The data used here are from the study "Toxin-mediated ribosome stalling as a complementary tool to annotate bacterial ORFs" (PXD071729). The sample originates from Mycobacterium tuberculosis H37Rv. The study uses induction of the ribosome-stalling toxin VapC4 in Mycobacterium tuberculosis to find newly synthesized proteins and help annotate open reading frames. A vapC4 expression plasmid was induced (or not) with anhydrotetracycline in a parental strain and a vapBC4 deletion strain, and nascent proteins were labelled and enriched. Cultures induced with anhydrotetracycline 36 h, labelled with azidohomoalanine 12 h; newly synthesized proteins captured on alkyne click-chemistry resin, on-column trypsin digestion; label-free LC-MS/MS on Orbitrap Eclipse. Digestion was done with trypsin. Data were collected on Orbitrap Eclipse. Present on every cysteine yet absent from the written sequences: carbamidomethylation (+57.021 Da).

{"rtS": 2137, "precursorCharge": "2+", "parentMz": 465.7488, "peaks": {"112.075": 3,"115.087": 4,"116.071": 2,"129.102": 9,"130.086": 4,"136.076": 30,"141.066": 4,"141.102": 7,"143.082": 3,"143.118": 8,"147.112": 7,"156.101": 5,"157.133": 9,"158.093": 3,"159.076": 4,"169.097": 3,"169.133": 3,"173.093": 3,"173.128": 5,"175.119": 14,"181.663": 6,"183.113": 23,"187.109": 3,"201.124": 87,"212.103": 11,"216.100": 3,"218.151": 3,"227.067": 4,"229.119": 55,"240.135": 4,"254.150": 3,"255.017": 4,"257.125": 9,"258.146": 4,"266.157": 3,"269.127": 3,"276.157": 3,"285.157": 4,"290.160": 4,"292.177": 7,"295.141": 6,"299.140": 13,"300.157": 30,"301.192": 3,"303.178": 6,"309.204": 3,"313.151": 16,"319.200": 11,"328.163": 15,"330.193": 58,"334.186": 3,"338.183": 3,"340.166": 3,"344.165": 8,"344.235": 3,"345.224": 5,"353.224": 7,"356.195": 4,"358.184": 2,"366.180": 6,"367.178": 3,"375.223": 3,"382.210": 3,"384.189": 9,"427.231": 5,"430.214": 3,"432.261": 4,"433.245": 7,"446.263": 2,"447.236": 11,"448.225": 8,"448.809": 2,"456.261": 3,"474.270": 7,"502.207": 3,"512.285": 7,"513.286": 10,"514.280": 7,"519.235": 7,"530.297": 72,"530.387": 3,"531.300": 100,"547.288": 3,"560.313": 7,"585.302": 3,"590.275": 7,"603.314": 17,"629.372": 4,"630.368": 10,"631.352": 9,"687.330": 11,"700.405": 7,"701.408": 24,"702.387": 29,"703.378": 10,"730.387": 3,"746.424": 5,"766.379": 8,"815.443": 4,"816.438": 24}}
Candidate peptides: {"DIAANAVEK": "very strong, 99%"}
Calculated monoisotopic mass: 929.4818 Da | Precursor error: +1.3 ppm | Share of listed intensity explained: 28% | Bonds covered: 7 of 8 | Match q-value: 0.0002 | From protein: Uncharacterized protein (Rv1893, O07739) | Taxon: Mycobacterium tuberculosis | Measured neutral mass: 929.483 Da | Order not fixed by the main ion series: D1-I2
Marked peaks: 147.112 (y1); 276.157 (y2); 375.223 (y3); 446.263 (y4); 560.313 (y5); 631.352 (y6); 702.387 (y7); 229.119 (b2); 300.157 (b3); 129.102 (y1-H2O); 130.086 (y1-NH3); 258.146 (y2-H2O); 766.379 (b8-H2O); 201.124 (a2); 257.125 (AAN internal); 285.157 (NAV internal); 328.163 (AANA internal); 356.195 (ANAV internal)
Further peaks fit a co-eluting peptide: LDAVPNTAK/2 at m/z 464.76, with 218.151 (y2); 319.200 (y3); 433.245 (y4); 530.297 (y5); 700.405 (y7)